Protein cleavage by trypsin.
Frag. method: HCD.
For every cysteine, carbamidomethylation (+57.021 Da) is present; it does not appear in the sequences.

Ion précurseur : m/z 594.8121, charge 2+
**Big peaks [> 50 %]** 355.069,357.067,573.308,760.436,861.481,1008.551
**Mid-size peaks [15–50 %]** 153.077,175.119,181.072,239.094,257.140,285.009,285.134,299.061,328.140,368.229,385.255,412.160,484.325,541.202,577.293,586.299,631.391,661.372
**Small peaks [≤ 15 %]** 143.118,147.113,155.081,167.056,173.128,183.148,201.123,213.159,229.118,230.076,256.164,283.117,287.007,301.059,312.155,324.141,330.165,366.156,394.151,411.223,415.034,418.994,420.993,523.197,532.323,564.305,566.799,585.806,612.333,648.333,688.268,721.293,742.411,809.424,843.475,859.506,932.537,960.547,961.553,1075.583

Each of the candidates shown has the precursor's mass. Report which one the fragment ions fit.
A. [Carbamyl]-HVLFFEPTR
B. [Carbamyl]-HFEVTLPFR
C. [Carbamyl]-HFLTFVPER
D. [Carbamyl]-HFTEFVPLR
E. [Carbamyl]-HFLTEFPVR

D

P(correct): 99%
Matched peaks: 861.48 -> y7; 1008.55 -> y8; 760.44 -> y6; 385.26 -> y3; 631.39 -> y5; 181.07 -> b1; 153.08 -> a1; 175.12 -> y1; 368.23 -> y3-NH3; 328.14 -> b2; 484.33 -> y4; 586.30 -> precursor-NH3^2; 843.48 -> y7-H2O; 585.81 -> precursor-H2O^2